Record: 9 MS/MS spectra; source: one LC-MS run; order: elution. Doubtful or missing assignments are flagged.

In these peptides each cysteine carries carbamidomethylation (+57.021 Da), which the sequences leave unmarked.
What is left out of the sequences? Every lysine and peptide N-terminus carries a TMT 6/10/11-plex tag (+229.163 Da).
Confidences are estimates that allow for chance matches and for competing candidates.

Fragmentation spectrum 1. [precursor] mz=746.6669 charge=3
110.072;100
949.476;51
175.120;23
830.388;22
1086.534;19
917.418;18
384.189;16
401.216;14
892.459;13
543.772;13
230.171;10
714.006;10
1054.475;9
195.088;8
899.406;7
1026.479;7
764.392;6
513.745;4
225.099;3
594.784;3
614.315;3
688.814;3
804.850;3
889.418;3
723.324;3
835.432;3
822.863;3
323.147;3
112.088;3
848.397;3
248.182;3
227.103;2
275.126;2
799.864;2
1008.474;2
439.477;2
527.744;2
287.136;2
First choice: GGSGGSTDS[Phospho]HHGGASYIPER
ID confidence: 0.40
Alternative assignments: GGSGGS[Phospho]TDSHHGGASYIPER (prob. 0.25); GGS[Phospho]GGSTDSHHGGASYIPER (prob. 0.15); GGSGGST[Phospho]DSHHGGASYIPER (prob. 0.10)
From protein: SH3 and multiple ankyrin repeat domains protein 1 (Shank1, D3YZU1) | Residues: 1902-1921 | Observed mass: 2236.979 Da
Ions assigned (first sequence): imm(H) (110.072), imm(R-NH3) (112.088), y1 (175.120), HG internal (195.088), PE internal (227.103), tag ion (230.171), HH internal (275.126), y2-NH3 (287.136), HGGA internal (323.147), y3-NH3 (384.189), y3 (401.216), b10-H3PO4^2 (527.744), y10^2 (543.772), b6-H2O (614.315), b14-H3PO4^2 (688.814), precursor-H3PO4^3 (714.006), y6 (764.392), b8-H2O (830.388), y7 (835.432), b8 (848.397), y8 (892.459), b9-H3PO4 (917.418), y9 (949.476), b10-H3PO4 (1054.475), y10 (1086.534)

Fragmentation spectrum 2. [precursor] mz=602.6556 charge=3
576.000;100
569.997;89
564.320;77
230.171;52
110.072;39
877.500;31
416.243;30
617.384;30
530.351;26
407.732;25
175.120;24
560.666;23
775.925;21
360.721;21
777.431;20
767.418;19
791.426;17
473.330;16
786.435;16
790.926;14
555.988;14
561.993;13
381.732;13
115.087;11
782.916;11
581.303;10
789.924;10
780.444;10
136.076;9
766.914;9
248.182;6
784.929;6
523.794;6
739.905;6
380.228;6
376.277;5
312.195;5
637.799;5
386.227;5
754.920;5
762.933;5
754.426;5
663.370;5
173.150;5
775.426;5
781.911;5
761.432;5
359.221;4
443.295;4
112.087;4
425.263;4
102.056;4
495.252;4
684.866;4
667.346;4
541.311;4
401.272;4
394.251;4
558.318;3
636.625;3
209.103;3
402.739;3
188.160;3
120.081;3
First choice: GRYRS[Phospho]PYSGPK
ID confidence: 0.99
Modified residues: phosphorylation on S5 | Formula: C72[13C]8H127N20[15N]2O23P | Share of listed intensity explained: 34% | From protein: RNA-binding protein 39 (Rbm39, Q8VH51) | Residues: 93-103 | Observed mass: 1804.945 Da
Ions assigned: imm(R-NH3) (112.087), imm(Y) (136.076), tag ion (230.171), y1 (376.277), b4^2 (381.732), b5-H3PO4^2 (416.243), b2 (443.295), y2 (473.330), y3 (530.351), precursor-H3PO4^3 (569.997), y4 (617.384), y5 (780.444), y6 (877.500)

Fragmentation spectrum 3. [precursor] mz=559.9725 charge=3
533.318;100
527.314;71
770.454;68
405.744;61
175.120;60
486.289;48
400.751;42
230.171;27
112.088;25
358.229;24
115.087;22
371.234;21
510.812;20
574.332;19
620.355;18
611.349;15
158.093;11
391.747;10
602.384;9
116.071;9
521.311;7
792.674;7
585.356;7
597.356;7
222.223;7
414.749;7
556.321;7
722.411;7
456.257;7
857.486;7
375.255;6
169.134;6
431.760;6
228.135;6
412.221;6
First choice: QQVRS[Phospho]PVTNIAR
ID confidence: 0.99
Modified residues: phosphorylation on S5 | Formula: C65[13C]4H122N22[15N]O23P | Share of listed intensity explained: 62% | From protein: AP-2 complex subunit mu (Ap2m1, P84091) | Residues: 41-52 | Observed mass: 1676.896 Da
Ions assigned: imm(R-NH3) (112.088), y1-NH3 (158.093), y1 (175.120), QV internal (228.135), tag ion (230.171), b1 (358.229), b4^2 (371.234), b5-H3PO4^2 (405.744), PVTN internal (412.221), y4-NH3 (456.257), b2 (486.289), precursor-H3PO4^3 (527.314), y5-H2O (556.321), y5 (574.332), b3 (585.356), b9-H3PO4^2 (611.349), y7 (770.454)

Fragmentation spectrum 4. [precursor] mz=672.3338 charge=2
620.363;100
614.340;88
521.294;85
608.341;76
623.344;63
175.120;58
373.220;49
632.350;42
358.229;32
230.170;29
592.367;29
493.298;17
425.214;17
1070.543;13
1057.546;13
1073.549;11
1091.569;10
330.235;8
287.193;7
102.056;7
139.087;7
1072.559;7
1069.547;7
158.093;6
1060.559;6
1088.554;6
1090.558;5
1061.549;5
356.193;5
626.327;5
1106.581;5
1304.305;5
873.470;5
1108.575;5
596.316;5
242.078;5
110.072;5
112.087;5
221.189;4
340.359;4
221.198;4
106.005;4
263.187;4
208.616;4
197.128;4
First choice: GAYVPSS[Phospho]PTR
ID confidence: 0.80
Alternative assignments: GAYVPS[Phospho]SPTR (prob. 0.15)
From protein: WD repeat domain phosphoinositide-interacting protein 2 (Wipi2, Q80W47) | Residues: 389-398 | Observed mass: 1342.653 Da
Ions assigned (first sequence): imm(R-NH3) (112.087), y1-NH3 (158.093), y1 (175.120), VP internal (197.128), tag ion (230.170), b1 (287.193), a2 (330.235), y3-NH3 (356.193), b2 (358.229), y3 (373.220), a3 (493.298), b3 (521.294), a4 (592.367), b4 (620.363), precursor-H3PO4^2 (623.344), y6-H3PO4 (626.327), b7-H3PO4 (873.470)

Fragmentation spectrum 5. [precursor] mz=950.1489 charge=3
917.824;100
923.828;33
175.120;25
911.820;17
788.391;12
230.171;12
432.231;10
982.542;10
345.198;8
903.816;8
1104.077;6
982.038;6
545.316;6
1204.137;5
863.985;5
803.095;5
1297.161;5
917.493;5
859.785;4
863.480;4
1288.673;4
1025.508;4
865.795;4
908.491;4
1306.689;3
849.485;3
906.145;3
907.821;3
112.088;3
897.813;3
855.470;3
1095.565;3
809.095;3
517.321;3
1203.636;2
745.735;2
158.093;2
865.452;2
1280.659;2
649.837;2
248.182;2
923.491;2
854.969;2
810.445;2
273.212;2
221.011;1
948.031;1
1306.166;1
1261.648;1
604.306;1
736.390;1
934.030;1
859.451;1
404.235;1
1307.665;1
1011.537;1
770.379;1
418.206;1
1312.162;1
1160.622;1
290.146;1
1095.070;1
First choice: DSLPSGPREEAKPAS[Phospho]PSSVQDR
ID confidence: 0.90
Modified residues: phosphorylation on S15 | Formula: C111[13C]8H197N32[15N]2O44P | Share of listed intensity explained: 37% | From protein: Transport and Golgi organization protein 1 homolog (Mia3, Q8BI84) | Residues: 1901-1922 | Observed mass: 2847.425 Da
Ions assigned: imm(R-NH3) (112.088), y1-NH3 (158.093), y1 (175.120), tag ion (230.171), y2 (290.146), b1 (345.198), a2 (404.235), y3 (418.206), b2 (432.231), a3 (517.321), b3 (545.316), y5 (604.306), y7-H2O (770.379), y7 (788.391), b12-NH3^2 (854.969), b12-NH3^2 isotope (855.470), b12^2 (863.480), b12^2 isotope (863.985), precursor-H3PO4^3 (917.493), b15-H3PO4^2 (982.038), b15-H3PO4^2 isotope (982.542), y17-H3PO4^2 (1011.537), y10-H3PO4 (1025.508), y21-H3PO4^2 (1203.636), y21-H3PO4^2 isotope (1204.137), b21-H3PO4^2 (1288.673)

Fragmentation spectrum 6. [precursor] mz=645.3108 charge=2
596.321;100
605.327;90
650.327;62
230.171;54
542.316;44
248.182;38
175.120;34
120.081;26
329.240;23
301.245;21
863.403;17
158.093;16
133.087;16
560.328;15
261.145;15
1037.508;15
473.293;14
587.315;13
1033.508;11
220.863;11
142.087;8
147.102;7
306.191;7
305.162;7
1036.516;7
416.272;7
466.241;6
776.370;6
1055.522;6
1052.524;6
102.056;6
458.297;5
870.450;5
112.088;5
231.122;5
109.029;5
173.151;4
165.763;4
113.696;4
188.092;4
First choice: VSGS[Phospho]PSSGFR
ID confidence: 0.95
Modified residues: phosphorylation on S4 | Formula: C49[13C]4H86N14[15N]O20P | Share of listed intensity explained: 60% | From protein: Neurofilament medium polypeptide (Nefm, P08553) | Residues: 27-36 | Observed mass: 1288.607 Da
Ions assigned: imm(R-NH3) (112.088), imm(F) (120.081), y1-NH3 (158.093), y1 (175.120), tag ion (230.171), a1 (301.245), y2-NH3 (305.162), b1 (329.240), b2 (416.272), y4 (466.241), b3 (473.293), b4-H3PO4 (542.316), precursor-H3PO4^2 (596.321), y6 (650.327), y8-H3PO4 (776.370), y9-H3PO4 (863.403), b8-H3PO4 (870.450)

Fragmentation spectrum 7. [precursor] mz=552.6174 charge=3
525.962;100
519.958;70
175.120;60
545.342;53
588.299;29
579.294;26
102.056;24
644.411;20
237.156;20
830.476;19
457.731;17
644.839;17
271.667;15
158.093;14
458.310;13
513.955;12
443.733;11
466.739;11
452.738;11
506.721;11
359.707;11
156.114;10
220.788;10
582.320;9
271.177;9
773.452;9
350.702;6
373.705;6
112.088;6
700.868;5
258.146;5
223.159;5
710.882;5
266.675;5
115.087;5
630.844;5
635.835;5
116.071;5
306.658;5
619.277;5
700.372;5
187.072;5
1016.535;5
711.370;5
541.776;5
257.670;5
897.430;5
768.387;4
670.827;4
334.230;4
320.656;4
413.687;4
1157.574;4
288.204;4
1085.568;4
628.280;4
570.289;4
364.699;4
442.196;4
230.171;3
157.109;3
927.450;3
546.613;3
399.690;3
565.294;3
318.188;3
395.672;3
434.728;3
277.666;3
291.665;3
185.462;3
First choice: SRS[Phospho]GEGEVSGLLR
ID confidence: 0.95
Modified residues: phosphorylation on S3 | Formula: C62[13C]4H116N20[15N]O26P | Share of listed intensity explained: 56% | From protein: Transcription intermediary factor 1-beta (Trim28, Q62318) | Residues: 471-483 | Observed mass: 1654.830 Da
Ions assigned: imm(E) (102.056), imm(R-NH3) (112.088), y1-H2O (157.109), y1-NH3 (158.093), y1 (175.120), GE internal (187.072), tag ion (230.171), b2^2 (237.156), SGL internal (258.146), y2-NH3 (271.177), b3-H3PO4^2 (271.667), y2 (288.204), b3^2 (320.656), b5-H3PO4^2 (364.699), b5^2 (413.687), b6^2 (442.196), b7-H3PO4^2 (457.731), y4 (458.310), b7^2 (506.721), precursor-H3PO4^3 (519.958), y5 (545.342), precursor-H2O^3 (546.613), b10-H3PO4^2 (579.294), b10-H2O^2 (619.277), b10^2 (628.280), b11-H3PO4^2 (635.835), y6 (644.411), y7 (773.452), y8 (830.476), y10 (1016.535), y11-H3PO4 (1085.568), b10-H3PO4 (1157.574)

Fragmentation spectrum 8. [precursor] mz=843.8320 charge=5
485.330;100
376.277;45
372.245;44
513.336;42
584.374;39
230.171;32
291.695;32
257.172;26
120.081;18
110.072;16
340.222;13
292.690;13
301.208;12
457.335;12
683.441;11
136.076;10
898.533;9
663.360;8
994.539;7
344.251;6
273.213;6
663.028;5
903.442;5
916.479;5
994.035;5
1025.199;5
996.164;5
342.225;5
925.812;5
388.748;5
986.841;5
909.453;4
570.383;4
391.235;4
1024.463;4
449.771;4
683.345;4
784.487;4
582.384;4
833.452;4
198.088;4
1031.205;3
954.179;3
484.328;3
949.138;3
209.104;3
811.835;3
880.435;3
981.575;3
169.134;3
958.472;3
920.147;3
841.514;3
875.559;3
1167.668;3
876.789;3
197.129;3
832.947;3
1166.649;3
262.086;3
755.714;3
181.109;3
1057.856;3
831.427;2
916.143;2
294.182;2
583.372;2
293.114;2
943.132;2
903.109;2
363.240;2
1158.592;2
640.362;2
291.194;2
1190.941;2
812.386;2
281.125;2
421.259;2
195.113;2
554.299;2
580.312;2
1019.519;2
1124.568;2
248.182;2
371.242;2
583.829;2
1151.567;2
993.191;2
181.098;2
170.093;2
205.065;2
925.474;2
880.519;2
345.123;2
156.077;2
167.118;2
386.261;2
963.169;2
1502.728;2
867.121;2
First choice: AAIPPPVYEEPDRPRS[Phospho]PTGPSNSFLANM[Oxidation]GGTVAHK
ID confidence: 0.90
Modified residues: phosphorylation on S16 and oxidation on M28 | Formula: C177[13C]8H291N48[15N]2O58PS | Share of listed intensity explained: 74% | From protein: Splicing factor 45 (Rbm17, Q8JZX4) | Residues: 207-241 | Observed mass: 4214.124 Da
Ions assigned: imm(H) (110.072), imm(F) (120.081), imm(Y) (136.076), PP-CO internal (167.118), PV-CO internal (169.134), AH-CO internal (181.109), PP internal (195.113), PV internal (197.129), M[Oxidation]G internal (205.065), AH internal (209.104), tag ion (230.171), y2^2 (257.172), NM[Oxidation] internal (262.086), a1 (273.213), y3^2 (292.690), YE internal (293.114), PPV internal (294.182), b1 (301.208), y4^2 (342.225), a2 (344.251), b2 (372.245), y1 (376.277), PPPV internal (391.235), y6^2 (421.259), y7^2 (449.771), a3 (457.335), b3 (485.330), y2 (513.336), PPPVY internal (554.299), y9^2 (580.312), b4 (582.384), y3 (584.374), y11-H2O^2 (663.360), PPPVYE internal (683.345), y4 (683.441), y5 (784.487), b13^2 (832.947), b13^2 isotope (833.452), y6 (841.514), b7 (875.559), y7-H2O (880.519), y7 (898.533), y8-CH4SO (981.575), b16-H3PO4^2 (994.035), b16-H3PO4^2 isotope (994.539), b26^3 (1019.519), y10-CH4SO (1166.649), b9 (1167.668)

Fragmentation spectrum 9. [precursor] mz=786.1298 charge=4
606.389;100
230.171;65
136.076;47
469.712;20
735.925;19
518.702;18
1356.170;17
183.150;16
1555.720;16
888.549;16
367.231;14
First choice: HGS[Phospho]GADSDYENTQSGDPLLGLEGKR
ID confidence: 0.45
Alternative assignments: HGSGADS[Phospho]DYENTQSGDPLLGLEGKR (prob. 0.10)
Observed mass: 3140.490 Da
Ions assigned (first sequence): imm(Y) (136.076), tag ion (230.171), b1 (367.231), b8-H3PO4^2 (469.712), b8^2 (518.702), y9^2 (606.389), y12^2 (735.925), y6 (888.549)

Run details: The sample was obtained from Mus musculus. The sample: method: TMT labelled, phosphopeptide enrichment, LC-MS/MS. The enzyme used for digestion was trypsin. Note that fragmentation was by HCD.